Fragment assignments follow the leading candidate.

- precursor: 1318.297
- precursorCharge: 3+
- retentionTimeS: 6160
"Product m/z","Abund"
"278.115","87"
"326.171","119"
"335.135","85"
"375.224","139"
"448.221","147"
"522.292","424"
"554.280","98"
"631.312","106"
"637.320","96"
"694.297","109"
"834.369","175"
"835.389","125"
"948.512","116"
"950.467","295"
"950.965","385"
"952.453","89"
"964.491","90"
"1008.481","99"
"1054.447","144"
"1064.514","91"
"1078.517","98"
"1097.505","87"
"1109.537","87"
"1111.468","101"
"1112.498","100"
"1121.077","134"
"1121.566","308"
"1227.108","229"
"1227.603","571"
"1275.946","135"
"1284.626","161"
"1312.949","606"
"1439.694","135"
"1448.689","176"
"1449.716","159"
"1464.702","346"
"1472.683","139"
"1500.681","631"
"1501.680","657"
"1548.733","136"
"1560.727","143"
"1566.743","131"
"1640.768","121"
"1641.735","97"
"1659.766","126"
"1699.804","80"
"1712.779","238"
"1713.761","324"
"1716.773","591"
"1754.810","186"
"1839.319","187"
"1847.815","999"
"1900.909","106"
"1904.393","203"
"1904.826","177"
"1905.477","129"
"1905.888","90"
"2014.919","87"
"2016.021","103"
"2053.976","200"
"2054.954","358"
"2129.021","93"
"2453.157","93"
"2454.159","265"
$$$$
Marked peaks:
- 375.224: y3
- 522.292: y4
- 637.320: y5
- 952.453: y7
- 950.467: y15(2+)
- 2014.919: y16
- 1064.514: y17(2+)
- 1121.077: y18(2+)
- 2453.157: y20
- 1227.108: y20(2+)
- 834.369: b6
- 1054.447: b8
- 1111.468: b9
- 694.297: b11(2+)
- 1500.681: b12
- 1712.779: b14
- 2053.976: b17
- 1472.683: a12
- 278.115: internal-GYG
- 326.171: internal-IPD
- 554.280: internal-PDILD
- 950.965: y15(2+) 13C
- 1227.603: y20(2+) 13C
- 1501.680: b12 13C
- 2454.159: y20 13C
Call: ERQQYEGYGFEIPDILDSNTLQTFREWDFDLK [high]
Mods: none
Chemical formula: C179H258N44O58
Share of listed intensity explained: 43%
Taxon: Mus musculus
Precursor neutral mass: 3951.869 Da

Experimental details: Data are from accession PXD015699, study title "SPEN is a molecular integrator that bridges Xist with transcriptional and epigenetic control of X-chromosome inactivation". The material is from Mus musculus. Conditions of this sample: material: nuclear extract; extract: GFP-trap immunoprecipitate. The enzyme used for digestion was trypsin. Precursors were fragmented using HCD; instrument: Q Exactive HF-X.